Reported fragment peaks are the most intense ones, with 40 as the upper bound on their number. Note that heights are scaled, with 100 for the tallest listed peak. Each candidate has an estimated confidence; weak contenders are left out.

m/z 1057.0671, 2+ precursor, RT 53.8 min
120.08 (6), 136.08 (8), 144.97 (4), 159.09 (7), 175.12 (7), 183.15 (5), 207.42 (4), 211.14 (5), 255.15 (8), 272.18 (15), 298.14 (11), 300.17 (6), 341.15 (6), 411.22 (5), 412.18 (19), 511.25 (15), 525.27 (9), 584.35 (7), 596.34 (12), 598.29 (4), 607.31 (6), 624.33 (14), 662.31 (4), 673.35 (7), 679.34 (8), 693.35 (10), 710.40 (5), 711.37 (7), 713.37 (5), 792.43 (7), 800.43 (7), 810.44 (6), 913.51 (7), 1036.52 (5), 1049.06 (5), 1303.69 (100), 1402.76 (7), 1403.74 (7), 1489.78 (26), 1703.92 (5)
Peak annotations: 175.12 y1 +R; 710.40 y5; 1036.52 y7 +YY; 1303.69 y10 +PGI; 1402.76 y11 +V; 1489.78 y12 +S; 211.14 b2 +LP; 411.22 b4 +AE; 525.27 b5 +N; 624.33 b6 +V; 711.37 b7 +S; 810.44 b8 +V; 607.31 b6-NH3; 693.35 b7-H2O; 792.43 b8-H2O; 183.15 a2; 596.34 a6; 298.14 int. PAE; 412.18 int. PAEN; 511.25 int. PAENV; 598.29 int. PAENVS; 120.08 imm. F; 136.08 imm. Y
Interpretation: LPAENVSVPGIYYFIFQR (confidence 99%)
Share of listed intensity explained: 73%
Cleavages seen: 9 of 17
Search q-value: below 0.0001
Observed mass: 2112.120 Da

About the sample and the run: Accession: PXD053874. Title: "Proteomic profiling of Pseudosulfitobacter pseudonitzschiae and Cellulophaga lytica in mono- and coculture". Organisms in this study: Cellulophaga lytica and Pseudosulfitobacter pseudonitzschiae. Sample conditions: material: cells from agar colonies; medium: RMAR agar (1.2% agar). The proteins had been digested by trypsin. Instrument and fragmentation method: Orbitrap Exploris 480, HCD.